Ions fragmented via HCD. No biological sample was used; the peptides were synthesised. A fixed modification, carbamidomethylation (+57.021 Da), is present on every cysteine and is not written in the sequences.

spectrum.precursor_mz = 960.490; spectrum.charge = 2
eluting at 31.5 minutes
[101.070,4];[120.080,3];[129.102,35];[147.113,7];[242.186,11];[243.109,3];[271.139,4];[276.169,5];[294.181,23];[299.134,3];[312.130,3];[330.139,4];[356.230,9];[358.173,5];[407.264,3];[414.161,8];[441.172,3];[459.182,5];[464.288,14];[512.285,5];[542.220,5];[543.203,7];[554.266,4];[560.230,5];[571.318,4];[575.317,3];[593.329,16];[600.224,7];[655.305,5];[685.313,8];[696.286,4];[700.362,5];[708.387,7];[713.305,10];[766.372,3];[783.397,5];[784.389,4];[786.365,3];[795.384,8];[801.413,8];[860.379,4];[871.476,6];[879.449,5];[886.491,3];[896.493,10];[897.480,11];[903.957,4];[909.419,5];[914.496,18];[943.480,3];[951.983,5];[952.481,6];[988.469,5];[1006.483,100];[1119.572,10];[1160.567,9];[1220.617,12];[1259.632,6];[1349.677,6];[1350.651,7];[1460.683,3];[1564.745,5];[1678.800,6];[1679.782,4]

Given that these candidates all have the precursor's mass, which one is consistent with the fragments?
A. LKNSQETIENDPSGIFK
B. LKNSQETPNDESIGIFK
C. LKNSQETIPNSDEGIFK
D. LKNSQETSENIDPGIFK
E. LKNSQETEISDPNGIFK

The answer is C, LKNSQETIPNSDEGIFK. Matched b and y ion counts: 17 for A, 15 for B, 20 for C, 15 for D and 15 for E.

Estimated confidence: 0.99
Fragment annotation:
- 1006.483: y9
- 129.102: y1-H2O
- 294.181: y2
- 914.496: b8
- 593.329: y5
- 464.288: y4
- 1220.617: y11
- 242.186: b2
- 897.480: b8-NH3
- 896.493: b8-H2O
- 1119.572: y10
- 356.230: b3
- 801.413: b7
- 795.384: y7
- 414.161: int. PNSD
- 543.203: int. PNSDE
- 147.113: y1
- 600.224: int. PNSDEG
- 1349.677: y12
- 952.481: precursor-NH3²⁺ M+1
- 1678.800: y15
- 988.469: y9-H2O
- 1564.745: y14
- 909.419: y8
- 783.397: b7-H2O
- 951.983: precursor-NH3²⁺
- 276.169: y2-H2O
- 459.182: int. NSQE
- 700.362: b6
- 784.389: b7-NH3
- 903.957: y16²⁺
- 330.139: int. NSQ
- 571.318: b5
- 101.070: Q immonium
- 407.264: y3
- 1460.683: y13-NH3
- 312.130: int. NSQ-H2O
- 299.134: int. PNS
- 120.080: F immonium
- 575.317: y5-H2O